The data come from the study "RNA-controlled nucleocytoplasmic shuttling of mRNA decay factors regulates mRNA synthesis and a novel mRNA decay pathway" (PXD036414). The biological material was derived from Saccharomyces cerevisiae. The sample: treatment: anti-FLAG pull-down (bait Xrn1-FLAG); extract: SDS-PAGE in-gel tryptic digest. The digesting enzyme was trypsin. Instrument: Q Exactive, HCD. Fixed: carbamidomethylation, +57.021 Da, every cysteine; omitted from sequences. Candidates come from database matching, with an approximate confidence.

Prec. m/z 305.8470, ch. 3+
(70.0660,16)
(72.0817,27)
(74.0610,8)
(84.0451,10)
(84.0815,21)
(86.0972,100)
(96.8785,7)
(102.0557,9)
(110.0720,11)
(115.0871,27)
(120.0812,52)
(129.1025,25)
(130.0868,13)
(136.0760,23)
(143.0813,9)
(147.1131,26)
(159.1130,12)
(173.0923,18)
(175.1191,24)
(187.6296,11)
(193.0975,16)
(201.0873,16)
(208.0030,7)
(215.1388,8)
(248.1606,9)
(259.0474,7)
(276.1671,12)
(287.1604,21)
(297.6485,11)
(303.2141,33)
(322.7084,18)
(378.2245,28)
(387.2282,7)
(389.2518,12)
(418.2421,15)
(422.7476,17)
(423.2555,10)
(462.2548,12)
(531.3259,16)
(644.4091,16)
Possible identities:
#1 AAELLDKR - near certain
Elemental formula: C39H70N12O13; Calculated mass: 914.5185 Da; Precursor mass error: +0.7 ppm; Intensity explained: 52%; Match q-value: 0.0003; Protein: Exosome complex exonuclease DIS3 (DIS3, Q08162); Position in protein: 441-448; Residues the ladder does not order: none
Peak labels: 84.0451 immonium E-H2O; 84.0815 immonium K-NH3; 86.0972 immonium L/I; 102.0557 immonium E; 115.0871 a2; 143.0813 b2; 173.0923 int. AE-CO; 175.1191 y1; 201.0873 int. AE; 303.2141 y2; 322.7084 y5²⁺; 378.2245 y6-H2O²⁺; 387.2282 y6²⁺; 418.2421 y3; 422.7476 y7²⁺; 531.3259 y4; 644.4091 y5